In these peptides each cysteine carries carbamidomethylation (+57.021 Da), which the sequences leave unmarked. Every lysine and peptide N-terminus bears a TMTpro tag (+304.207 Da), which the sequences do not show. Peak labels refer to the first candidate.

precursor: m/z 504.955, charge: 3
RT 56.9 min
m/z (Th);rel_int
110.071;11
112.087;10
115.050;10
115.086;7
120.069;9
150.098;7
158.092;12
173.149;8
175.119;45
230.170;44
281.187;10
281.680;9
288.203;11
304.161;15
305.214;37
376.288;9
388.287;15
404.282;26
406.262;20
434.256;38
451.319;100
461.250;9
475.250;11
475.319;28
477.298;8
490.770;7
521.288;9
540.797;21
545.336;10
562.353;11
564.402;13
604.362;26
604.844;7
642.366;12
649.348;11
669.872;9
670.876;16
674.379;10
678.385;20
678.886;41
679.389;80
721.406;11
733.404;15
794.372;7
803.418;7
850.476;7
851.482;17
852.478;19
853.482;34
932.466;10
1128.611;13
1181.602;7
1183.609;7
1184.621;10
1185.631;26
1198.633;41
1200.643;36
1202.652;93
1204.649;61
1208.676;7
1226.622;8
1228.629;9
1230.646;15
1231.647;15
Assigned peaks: 451.319 (y1), 404.282 (b1), 475.319 (b2), 604.362 (b3), 733.404 (b4), 562.353 (y2-NH3), 281.680 (y2-NH3²⁺), 376.288 (a1), 305.214 (tag ion)
Proposed peptide: VAEESGGQK
Est. probability: 0.98
Other candidates: none close
Modifications: only the fixed ones
Formula: C52[13C]14H111N13[15N]4O22
Calculated monoisotopic mass: 1511.8441 Da
Intensity explained: 20%
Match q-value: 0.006
Protein match: Proliferation marker protein Ki-67 (MKI67, P46013)
Position in protein: 3169-3177
Observed mass: 1511.843 Da

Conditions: Sample organism: Homo sapiens. The protease used was trypsin. Precursors were fragmented using HCD; instrument: Orbitrap Exploris 480.